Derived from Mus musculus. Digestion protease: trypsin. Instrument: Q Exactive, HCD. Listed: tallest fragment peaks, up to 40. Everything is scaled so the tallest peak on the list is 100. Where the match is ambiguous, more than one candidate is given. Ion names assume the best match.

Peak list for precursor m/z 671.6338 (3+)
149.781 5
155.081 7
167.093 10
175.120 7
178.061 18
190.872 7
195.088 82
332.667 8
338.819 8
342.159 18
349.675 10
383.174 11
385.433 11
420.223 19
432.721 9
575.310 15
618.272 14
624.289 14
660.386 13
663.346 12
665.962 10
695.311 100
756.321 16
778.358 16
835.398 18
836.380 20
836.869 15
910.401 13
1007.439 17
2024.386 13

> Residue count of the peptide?
Residues: 21.

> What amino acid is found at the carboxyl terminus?
Arginine [R].

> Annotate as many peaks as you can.
175.120: y1; 420.223: y4; 663.346: y6; 835.398: y8; 1007.439: y10; 695.311: y14^2; 836.380: y18^2; 195.088: b2; 342.159: b3; 624.289: b7; 778.358: b9; 618.272: b14^2; 167.093: a2; 665.962: prec-17^3; 155.081: internal GP; 383.174: internal PGPM

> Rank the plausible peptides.
#1 GHFGPGAPGPMGDGDKDSGTR - confident, 99%

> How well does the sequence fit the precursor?
We calculate m/z 671.6342, so the error is -0.5 ppm.

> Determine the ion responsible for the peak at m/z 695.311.
mz=695.311; ion=y14^2; description=the last 14 residues (PGPMGDGDKDSGTR), charge 2+

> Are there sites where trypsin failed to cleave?
1; cleavage was missed after K16.

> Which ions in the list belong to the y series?
y1, y4, y6, y8, y10, y14 and y18.